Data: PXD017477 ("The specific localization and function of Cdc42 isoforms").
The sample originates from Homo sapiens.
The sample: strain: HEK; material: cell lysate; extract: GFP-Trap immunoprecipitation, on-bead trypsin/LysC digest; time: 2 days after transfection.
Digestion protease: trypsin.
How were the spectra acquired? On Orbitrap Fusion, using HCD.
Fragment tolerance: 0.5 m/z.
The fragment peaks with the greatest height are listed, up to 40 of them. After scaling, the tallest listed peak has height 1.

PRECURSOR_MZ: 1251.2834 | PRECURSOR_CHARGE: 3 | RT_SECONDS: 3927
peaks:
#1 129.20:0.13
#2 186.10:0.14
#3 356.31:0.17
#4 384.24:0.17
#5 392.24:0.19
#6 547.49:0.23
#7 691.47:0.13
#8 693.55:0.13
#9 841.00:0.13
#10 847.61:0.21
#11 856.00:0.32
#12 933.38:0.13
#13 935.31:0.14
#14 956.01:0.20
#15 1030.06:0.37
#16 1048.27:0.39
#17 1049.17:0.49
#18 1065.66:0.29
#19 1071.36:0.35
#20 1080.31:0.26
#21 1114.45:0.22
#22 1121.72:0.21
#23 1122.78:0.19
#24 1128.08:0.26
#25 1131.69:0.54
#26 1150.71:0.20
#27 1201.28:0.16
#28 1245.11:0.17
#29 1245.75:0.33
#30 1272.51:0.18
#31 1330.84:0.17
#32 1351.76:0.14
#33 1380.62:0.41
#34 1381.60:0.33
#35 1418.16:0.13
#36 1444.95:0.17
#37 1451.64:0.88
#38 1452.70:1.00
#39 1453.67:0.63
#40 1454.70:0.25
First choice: LAQAWFN(deam)THRELLESNFTLVGDDGTNKEATSTGK [weak]; else LAQAWFNTHRELLESNFTLVGDDGTNKEATSTGK picked at isotope +1 [very weak]
Interpreted peaks for the leading candidate: 392.24 y4, 693.55 y7 +EAT, 935.31 y9 +NK, 547.49 y11^2+ +GT, 1380.62 y14 +GDD, 847.61 y17^2+ +TLV, 384.24 b4, 933.38 b8, 856.00 b14^2+, 1030.06 b17^2+ +SNF, 1080.31 b18^2+ +T, 1272.51 b22^2+, 129.20 y1-H2O, 186.10 y2-H2O, 1128.08 b19-H2O^2+, 356.31 a4, 1451.64 b12-NH3 or y27-H2O^2+, 1381.60 y14 isotope